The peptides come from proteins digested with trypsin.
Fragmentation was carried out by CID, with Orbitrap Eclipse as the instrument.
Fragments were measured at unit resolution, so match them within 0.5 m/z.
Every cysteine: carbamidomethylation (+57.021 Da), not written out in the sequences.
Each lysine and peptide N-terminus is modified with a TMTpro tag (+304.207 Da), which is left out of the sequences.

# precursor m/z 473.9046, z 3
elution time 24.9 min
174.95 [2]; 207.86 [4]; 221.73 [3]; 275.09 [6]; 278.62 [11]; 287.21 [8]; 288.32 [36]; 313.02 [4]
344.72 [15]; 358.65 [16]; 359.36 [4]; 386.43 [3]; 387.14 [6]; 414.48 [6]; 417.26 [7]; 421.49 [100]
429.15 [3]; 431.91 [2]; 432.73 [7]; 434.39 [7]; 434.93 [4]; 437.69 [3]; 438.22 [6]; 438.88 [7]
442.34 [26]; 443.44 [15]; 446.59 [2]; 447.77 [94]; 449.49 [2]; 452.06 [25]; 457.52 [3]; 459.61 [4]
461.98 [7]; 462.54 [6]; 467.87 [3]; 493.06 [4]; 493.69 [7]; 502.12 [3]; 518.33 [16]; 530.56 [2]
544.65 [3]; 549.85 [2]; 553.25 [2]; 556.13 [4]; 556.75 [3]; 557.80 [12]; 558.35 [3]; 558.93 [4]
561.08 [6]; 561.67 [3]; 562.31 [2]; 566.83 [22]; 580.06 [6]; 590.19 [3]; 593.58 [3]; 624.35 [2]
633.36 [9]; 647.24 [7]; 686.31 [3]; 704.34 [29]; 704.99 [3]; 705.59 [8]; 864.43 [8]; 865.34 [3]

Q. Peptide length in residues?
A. 9 amino acid residues.

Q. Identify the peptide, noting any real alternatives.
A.
  HNCGETELR (near certain, 99%)

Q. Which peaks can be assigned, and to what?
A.
b2++: 278.62
y2: 288.32
b3++: 358.65
y3: 417.26
y7++: 432.73
b1: 442.34
b5++: 452.06
y4: 518.33
b7-H2O++: 557.80
b7++: 566.83
y6: 704.34
y7: 864.43
y7 13C: 865.34

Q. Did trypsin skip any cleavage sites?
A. No missed sites.

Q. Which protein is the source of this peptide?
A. DAZ-associated protein 1 (Dazap1, Q9JII5), residues 122 to 130.

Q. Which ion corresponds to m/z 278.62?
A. At m/z 278.62: b2++, corresponding to the first 2 residues (HN), charge 2+.

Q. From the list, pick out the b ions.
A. b1, b2, b3, b5 and b7.